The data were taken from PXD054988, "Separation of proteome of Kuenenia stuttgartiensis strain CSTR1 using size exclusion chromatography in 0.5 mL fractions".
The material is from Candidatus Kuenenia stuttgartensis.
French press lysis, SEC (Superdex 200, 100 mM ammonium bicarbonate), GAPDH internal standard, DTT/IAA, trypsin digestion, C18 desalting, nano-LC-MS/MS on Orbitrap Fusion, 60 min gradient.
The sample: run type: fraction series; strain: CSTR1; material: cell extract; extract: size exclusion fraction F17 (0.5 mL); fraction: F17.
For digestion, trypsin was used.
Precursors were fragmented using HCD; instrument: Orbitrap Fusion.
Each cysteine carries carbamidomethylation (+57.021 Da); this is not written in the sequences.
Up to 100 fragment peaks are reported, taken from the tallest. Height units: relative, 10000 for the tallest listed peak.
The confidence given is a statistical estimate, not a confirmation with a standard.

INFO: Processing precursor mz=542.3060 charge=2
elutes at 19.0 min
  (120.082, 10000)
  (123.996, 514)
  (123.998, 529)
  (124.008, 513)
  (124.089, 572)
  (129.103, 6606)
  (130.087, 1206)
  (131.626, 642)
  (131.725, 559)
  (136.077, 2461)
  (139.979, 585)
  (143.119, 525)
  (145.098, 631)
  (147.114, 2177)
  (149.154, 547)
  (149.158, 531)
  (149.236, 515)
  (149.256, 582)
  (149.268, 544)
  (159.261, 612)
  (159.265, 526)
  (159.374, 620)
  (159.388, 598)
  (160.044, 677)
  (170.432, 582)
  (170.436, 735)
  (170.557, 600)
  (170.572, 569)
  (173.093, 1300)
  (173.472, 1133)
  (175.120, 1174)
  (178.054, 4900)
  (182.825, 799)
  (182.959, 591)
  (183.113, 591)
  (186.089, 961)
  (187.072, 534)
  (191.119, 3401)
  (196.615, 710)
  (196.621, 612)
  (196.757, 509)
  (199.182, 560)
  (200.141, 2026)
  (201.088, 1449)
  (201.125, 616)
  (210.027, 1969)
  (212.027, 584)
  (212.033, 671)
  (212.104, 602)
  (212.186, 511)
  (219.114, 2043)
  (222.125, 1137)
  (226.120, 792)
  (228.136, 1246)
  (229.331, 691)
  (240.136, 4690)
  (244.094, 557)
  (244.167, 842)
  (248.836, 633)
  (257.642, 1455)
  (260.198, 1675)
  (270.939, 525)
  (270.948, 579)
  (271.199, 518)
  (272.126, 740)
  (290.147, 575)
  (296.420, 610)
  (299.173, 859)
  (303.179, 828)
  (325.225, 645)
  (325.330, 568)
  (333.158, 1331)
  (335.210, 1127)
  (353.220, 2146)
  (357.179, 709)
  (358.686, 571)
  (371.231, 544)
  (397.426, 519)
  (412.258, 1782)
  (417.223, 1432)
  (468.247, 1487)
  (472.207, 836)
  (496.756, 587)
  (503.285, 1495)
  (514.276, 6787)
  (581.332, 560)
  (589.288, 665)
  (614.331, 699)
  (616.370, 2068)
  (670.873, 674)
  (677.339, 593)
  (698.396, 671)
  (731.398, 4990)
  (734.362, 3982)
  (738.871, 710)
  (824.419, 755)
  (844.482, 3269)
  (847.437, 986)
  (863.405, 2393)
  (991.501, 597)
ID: [-17.0265]-QKIDLNELK, probability 0.99
Chemical formula: C48H82N12O16
Calculated monoisotopic mass: 1082.5972 Da
Precursor error: +0.3 ppm
Explained intensity: 30%
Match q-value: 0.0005
Stretches of unproven order: Q1-K2, N6-E7
Fragment ions:
mz,ion
129.103,y1-H2O
731.398,y6
240.136,b2
844.482,y7
147.114,y1
353.220,b3
616.370,y5
260.198,y2
503.285,y4
468.247,b4
130.087,y1-NH3
222.125,b2-H2O
335.210,b3-H2O
472.207,int DLNE
824.419,b7
357.179,int LNE
325.225,a3
581.332,b5
371.231,y3-H2O